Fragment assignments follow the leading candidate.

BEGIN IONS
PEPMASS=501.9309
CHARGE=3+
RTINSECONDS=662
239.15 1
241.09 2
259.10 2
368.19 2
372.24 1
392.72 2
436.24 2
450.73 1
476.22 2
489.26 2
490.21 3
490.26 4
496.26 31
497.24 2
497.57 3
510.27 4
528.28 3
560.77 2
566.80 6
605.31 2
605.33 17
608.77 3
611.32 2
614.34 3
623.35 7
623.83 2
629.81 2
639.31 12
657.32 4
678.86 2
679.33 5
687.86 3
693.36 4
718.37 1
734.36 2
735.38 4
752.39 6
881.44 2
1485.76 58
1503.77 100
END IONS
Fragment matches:
259.10 b2+
510.27 b4-H2O+
528.28 b4+
566.80 y10++
605.33 y6+
614.34 y11-H2O++
623.35 y11++
639.31 b5-H2O+
657.32 b5+
678.86 y12-H2O++
679.33 b12++
687.86 y12++
734.36 y7+
752.39 b6-H2O+
881.44 b7-H2O+
1503.77 precursor+
Suggested sequence: EEIREIESGKADK
Confidence: 0.99
Modifications: none
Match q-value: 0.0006
Precursor neutral mass: 1502.771 Da
Residues the ladder does not order: S8-D12

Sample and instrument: Source organism: Chlamydomonas reinhardtii. Experimental condition: material: purified mitochondria; extract: immunoprecipitation eluate. enzyme=trypsin. Run on Q Exactive.